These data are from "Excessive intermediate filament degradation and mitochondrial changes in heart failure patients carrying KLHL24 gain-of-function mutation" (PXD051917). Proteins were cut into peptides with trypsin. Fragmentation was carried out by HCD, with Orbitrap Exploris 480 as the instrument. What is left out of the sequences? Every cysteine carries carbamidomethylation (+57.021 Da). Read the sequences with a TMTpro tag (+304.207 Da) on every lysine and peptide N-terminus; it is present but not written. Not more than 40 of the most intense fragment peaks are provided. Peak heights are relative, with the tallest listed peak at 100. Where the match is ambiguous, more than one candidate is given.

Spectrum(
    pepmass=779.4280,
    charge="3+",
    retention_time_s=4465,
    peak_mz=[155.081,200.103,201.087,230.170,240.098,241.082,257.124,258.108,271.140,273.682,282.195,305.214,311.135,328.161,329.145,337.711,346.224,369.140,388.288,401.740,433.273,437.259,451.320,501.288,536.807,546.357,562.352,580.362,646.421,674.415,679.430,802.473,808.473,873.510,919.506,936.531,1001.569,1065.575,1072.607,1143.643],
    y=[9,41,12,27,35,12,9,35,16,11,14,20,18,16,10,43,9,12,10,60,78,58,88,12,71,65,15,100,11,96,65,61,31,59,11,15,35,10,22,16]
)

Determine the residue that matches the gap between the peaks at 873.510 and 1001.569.
The peaks are 128.059 apart, matching glutamine (Q) with residue mass 128.059.

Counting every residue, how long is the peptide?
16 residues.

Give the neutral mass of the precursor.
2335.262 Da; that is (m/z − 1.00728) times 3.

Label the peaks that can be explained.
mz,ion
451.320,y1 +K
580.362,y2 +E
679.430,y3 +V
808.473,y4 +E
936.531,y5 +Q
1065.575,y6 +E
433.273,b1 +Q
546.357,b2 +L
674.415,b3 +Q
802.473,b4 +Q
873.510,b5 +A
1001.569,b6 +Q
1072.607,b7 +A
1143.643,b8 +A
562.352,y2-H2O
919.506,y5-NH3
646.421,a3
200.103,internal QA
201.087,internal AE
240.098,internal EQ-H2O
257.124,internal QQ
258.108,internal EQ
271.140,internal AQA
311.135,internal AEQ-H2O
328.161,internal QQA
329.145,internal AEQ
305.214,whole tag

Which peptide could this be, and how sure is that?
QLQQAQAAGAEQEVEK - confident

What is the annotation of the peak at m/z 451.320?
For m/z 451.320, the assignment is y1: the last residue (K), charge 1+.

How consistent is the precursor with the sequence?
With a calculated m/z of 779.4282, the error comes to -0.3 ppm.

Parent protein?
Flap endonuclease 1 (FEN1, P39748), residues 110 to 125.

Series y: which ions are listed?
y1, y2, y3, y4, y5 and y6.